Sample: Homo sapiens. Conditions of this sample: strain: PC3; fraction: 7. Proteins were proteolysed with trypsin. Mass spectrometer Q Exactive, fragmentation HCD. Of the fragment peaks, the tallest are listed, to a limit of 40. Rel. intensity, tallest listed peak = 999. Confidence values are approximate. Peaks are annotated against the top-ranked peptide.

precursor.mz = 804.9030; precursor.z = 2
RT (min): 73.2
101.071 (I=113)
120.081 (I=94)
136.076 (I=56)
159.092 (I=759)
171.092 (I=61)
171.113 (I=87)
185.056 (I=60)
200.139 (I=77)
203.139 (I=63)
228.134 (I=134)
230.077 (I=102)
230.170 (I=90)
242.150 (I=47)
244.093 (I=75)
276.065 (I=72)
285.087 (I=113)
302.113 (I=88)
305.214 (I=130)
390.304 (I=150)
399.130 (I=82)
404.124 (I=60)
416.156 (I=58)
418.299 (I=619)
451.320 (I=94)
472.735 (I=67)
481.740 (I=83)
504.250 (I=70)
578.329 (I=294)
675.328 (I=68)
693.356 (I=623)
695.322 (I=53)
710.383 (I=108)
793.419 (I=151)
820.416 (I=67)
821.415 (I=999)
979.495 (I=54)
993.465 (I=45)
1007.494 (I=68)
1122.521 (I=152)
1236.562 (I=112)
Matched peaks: 821.415 [b4]; 159.092 [Imm-W]; 693.356 [b3]; 418.299 [b1]; 578.329 [b2]; 1122.521 [b6]; 793.419 [a4]; 390.304 [a1]; 228.134 [internal-NL]; 305.214 [tag ion]; 101.071 [Imm-Q]; 1236.562 [b7]; 230.077 [internal-DN]; 302.113 [internal-WD]; 171.113 [internal-LG]; 200.139 [internal-NL-CO]; 244.093 [internal-DQ]; 276.065 [internal-C[+57.0215]D]; 1007.494 [b5]; 203.139 [y2]; 404.124 [internal-C[+57.0215]DQ]; 416.156 [internal-WDN]; 979.495 [a5]; 242.150 [y3-H2O]
Top candidate: [+304.2071]-IC[+57.0215]DQWDNLGAL
Conf.: 99%
Modifications: a TMTpro tag on the N-terminus and carbamidomethylation on C2
Calculated mass: 1607.7938 Da
Error: -1.5 ppm
Intensity explained: 81%
Backbone bonds with an ion: 8 of 10
Stretches of unproven order: L8-G9, A10-L11